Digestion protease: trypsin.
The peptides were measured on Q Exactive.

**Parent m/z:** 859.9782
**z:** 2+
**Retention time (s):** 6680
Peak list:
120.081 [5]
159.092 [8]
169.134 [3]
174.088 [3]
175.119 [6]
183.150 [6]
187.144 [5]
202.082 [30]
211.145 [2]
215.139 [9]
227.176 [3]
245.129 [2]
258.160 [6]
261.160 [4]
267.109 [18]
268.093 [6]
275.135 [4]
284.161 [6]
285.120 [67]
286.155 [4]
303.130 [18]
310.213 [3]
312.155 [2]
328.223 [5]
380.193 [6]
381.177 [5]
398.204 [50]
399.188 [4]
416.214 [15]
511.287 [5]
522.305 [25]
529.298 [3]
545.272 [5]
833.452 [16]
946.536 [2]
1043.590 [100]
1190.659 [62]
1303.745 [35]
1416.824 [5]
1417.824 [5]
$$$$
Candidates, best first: {"NSTIIFPLPVDFLSR": "secure"}
Modified residues: none
Precursor error: +0.9 ppm
Share of listed intensity explained: 88%
Backbone bonds with an ion: 9 of 14
Residues whose order the peaks leave open: N1-S2, P9-D11, F12-S14
Identified fragments: 120.081 (immonium F); 174.088 (a2); 175.119 (y1); 183.150 (int PL-CO); 187.144 (int TI-CO); 202.082 (b2); 211.145 (int PL); 215.139 (int TI); 227.176 (int II); 245.129 (int FP); 261.160 (int IF); 275.135 (a3); 285.120 (b3-H2O); 303.130 (b3); 310.213 (int LPV); 312.155 (int PVD); 328.223 (int TII); 398.204 (b4-H2O); 399.188 (b4-NH3); 416.214 (b4); 511.287 (b5-H2O); 522.305 (y4); 529.298 (b5); 833.452 (y7); 946.536 (y8); 1043.590 (y9); 1190.659 (y10); 1303.745 (y11); 1416.824 (y12); 1417.824 (y12 isotope)